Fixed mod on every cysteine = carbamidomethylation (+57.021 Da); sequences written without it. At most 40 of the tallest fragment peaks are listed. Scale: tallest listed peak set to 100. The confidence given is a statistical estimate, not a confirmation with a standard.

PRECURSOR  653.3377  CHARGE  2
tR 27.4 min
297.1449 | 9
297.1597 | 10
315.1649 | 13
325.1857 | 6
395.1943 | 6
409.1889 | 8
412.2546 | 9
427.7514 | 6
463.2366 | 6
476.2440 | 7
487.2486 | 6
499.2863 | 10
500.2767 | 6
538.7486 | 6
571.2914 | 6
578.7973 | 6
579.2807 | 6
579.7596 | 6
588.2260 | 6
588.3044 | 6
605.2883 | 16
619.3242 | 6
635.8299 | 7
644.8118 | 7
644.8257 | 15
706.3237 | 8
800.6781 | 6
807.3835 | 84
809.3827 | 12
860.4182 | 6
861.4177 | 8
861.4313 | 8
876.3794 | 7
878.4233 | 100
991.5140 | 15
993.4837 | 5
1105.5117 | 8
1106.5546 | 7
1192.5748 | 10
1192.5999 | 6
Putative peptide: ISNLATTEDVSR 0.99
Monoisotopic mass: 1304.6572 Da
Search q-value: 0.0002
Observed mass: 1304.661 Da
Peak identities:
ion	m/z
b(3)-H2O	297.1597
b(3)	315.1649
y(7)-H2O++	395.1943
y(4)	476.2440
y(9)-H2O++	487.2486
b(5)	499.2863
y(5)	605.2883
precursor-NH3++	644.8257
y(6)	706.3237
y(7)	807.3835
y(8)-H2O	860.4182
y(8)	878.4233
y(9)	991.5140
y(11)	1192.5748

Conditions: The specimen is from Candidatus Lokiarchaeum ossiferum. Experimental condition: material: formaldehyde-crosslinked cell lysate; treatment: IgG beads (control); extract: immunoprecipitation, on-bead digest. Proteolytic enzyme: trypsin. Measurements were performed with timsTOF HT as the instrument.